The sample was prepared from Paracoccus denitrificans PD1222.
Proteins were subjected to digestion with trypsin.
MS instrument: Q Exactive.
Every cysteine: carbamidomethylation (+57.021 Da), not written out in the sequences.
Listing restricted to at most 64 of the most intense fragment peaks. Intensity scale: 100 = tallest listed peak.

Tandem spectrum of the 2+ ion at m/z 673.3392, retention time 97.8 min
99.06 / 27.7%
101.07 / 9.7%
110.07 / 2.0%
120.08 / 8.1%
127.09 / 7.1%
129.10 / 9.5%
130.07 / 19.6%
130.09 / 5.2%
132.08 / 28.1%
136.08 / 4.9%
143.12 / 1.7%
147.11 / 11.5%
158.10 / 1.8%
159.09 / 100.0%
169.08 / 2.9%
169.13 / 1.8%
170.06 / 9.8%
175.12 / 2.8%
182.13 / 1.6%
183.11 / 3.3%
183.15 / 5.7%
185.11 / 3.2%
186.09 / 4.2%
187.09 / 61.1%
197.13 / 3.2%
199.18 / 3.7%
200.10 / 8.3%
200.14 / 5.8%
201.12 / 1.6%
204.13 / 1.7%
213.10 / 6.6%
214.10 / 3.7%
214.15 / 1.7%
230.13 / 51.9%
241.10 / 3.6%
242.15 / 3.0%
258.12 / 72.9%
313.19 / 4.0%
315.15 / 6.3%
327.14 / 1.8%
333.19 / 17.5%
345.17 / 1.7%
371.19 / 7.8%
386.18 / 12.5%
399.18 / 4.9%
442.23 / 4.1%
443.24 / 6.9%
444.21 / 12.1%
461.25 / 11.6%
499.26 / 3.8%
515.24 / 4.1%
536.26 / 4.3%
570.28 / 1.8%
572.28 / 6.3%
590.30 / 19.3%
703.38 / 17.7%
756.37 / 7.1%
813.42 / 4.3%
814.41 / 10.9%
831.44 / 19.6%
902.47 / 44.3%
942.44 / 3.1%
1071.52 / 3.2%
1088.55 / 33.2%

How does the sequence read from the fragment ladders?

For the precursor at m/z 673.3392 in charge state 2+, the neutral mass is 1344.664 Da.

With water plus a proton (19.018) as the starting point, the y ladder from the C-terminus reads:
y1 147.11: +128.09 = K
y2 333.19: +186.08 = W
y3 461.25: +128.06 = Q
y4 590.30: +129.05 = E
y5 703.38: +113.08 = L/I
y6 831.44: +128.06 = Q
y7 902.47: +71.03 = A
y8 1088.55: +186.08 = W
Subtracting the last y ion from MH+: 257.12 = a gap, perhaps A + W, or E + K, or E + Q

b ions in order from the N-terminus, measured from a proton (1.007):
b2 258.12: +257.11 = a gap, perhaps A + W, or E + Q
b3 444.21: +186.09 = W
b4 515.24: +71.03 = A

Sequence with mass gaps: {257.11}WAQLEQWK. Leu and Ile weigh the same, so both are written L.

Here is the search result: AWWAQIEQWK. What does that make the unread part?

257.11: AW, 257.116 by calculation
Total: 1344.662 Da calculated, 1344.664 Da from the precursor.

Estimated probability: 99%
Peak identities:
159.09 immonium W
258.12 b2
230.13 a2
902.47 y7
1088.55 y8
831.44 y6
590.30 y4
703.38 y5
333.19 y2
386.18 int. WAQ
444.21 b3
461.25 y3
147.11 y1
814.41 y6-NH3
101.07 immonium Q
129.10 y1-H2O
200.10 int. AQ
371.19 int. QIE
443.24 y3-H2O
315.15 int. QW
572.28 y4-H2O
130.09 y1-NH3
536.26 y8-NH3++
813.42 y6-H2O
515.24 b4
442.23 int. AQIE
313.19 int. AQI
1071.52 y8-NH3
242.15 int. QI
214.15 int. QI-CO